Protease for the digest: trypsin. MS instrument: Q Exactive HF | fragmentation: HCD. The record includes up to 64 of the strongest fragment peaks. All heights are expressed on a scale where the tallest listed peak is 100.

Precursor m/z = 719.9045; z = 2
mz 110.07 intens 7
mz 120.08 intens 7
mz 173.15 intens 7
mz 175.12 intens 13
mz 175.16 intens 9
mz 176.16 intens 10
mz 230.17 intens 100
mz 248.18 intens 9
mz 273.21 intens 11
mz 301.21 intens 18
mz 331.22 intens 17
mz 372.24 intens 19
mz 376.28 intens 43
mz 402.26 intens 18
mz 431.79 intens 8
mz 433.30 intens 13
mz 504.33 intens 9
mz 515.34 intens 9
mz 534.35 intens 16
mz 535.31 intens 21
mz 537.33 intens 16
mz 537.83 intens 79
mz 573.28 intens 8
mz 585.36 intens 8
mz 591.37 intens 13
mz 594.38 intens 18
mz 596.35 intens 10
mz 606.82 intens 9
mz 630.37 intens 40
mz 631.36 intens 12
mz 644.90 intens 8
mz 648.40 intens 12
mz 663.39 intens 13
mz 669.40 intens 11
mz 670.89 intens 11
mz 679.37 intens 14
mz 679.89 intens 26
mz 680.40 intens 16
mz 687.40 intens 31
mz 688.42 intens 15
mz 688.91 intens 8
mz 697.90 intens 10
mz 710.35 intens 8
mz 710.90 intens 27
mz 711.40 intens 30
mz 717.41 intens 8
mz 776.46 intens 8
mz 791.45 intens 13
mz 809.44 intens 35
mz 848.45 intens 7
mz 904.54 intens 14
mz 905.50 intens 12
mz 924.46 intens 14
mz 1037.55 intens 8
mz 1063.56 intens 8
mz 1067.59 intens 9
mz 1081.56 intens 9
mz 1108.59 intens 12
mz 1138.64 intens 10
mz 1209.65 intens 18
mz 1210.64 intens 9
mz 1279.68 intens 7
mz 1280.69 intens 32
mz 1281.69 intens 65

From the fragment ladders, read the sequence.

Neutral precursor mass: 1437.794 Da, from m/z 719.9045 at charge 2+.

The y series goes from the C-terminus, and its starting value is water plus a proton (19.018):
y1 376.28: +357.26 = K(+229.16)
y2 504.33: +128.05 = Q
y3 591.37: +87.04 = S
y5 809.44: +218.07 = a gap, perhaps A + M(+15.99), or M + S
y6 924.46: +115.02 = D
y7 1037.55: +113.09 = L/I
y8 1108.59: +71.04 = A
Taking the last y ion from MH+ leaves 330.21 = T with the terminal +229.16

Beginning at a proton (1.007), read the b ions from the N-terminus:
b1 331.22: +330.21 = T with the terminal +229.16
b2 402.26: +71.04 = A
b3 515.34: +113.08 = L/I
b4 630.37: +115.03 = D
b5 717.41: +87.04 = S
b6 848.45: +131.04 = M
Whole peptide (MH+, less water) minus the last b ion: 572.34 = residues left unassigned

Sequence matched: (+229.16)-TALDSMSQK(+229.16) (theoretical mass 1437.790 Da). Caveat: nothing in these steps tells L from I.

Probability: 99%
Labelled peaks: 230.17 [whole tag], 376.28 [y1], 630.37 [b4], 809.44 [y5], 711.40 [prec-H2O^2+i], 710.90 [prec-H2O^2], 402.26 [b2], 331.22 [b1], 924.46 [y6], 591.37 [y3], 1108.59 [y8], 515.34 [b3], 504.33 [y2], 1037.55 [y7], 717.41 [b5], 848.45 [b6]